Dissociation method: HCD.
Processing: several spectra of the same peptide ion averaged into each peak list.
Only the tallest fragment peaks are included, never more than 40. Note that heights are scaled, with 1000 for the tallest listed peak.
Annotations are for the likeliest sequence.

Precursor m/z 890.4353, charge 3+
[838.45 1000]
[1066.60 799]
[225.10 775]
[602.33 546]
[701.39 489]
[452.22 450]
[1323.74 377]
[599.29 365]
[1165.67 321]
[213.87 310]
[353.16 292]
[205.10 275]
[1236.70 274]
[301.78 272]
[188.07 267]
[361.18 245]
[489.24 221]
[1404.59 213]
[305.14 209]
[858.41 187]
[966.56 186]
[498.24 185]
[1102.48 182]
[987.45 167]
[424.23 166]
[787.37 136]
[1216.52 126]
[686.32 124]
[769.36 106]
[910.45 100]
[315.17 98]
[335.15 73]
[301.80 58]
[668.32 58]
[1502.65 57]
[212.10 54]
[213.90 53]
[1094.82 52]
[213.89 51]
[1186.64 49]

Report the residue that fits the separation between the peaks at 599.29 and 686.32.
The match is serine (S): gap 87.03, residue mass 87.03.

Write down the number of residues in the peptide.
It has 24 residues.

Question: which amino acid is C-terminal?
Arginine [R].

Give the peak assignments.
225.10 is b2, 315.17 is internal SQV, 335.15 is b3-18, 353.16 is b3, 361.18 is y3, 424.23 is a4, 452.22 is b4, 489.24 is y4, 599.29 is b5, 602.33 is y5, 668.32 is b6-18, 686.32 is b6, 701.39 is y6, 769.36 is b7-18, 787.37 is b7, 838.45 is y7, 858.41 is b8, 987.45 is b9, 1102.48 is b10, 1216.52 is b11, 1502.65 is b14

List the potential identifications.
HSQVFSTAEDNQSAVTI(ox)HVLQGER (high)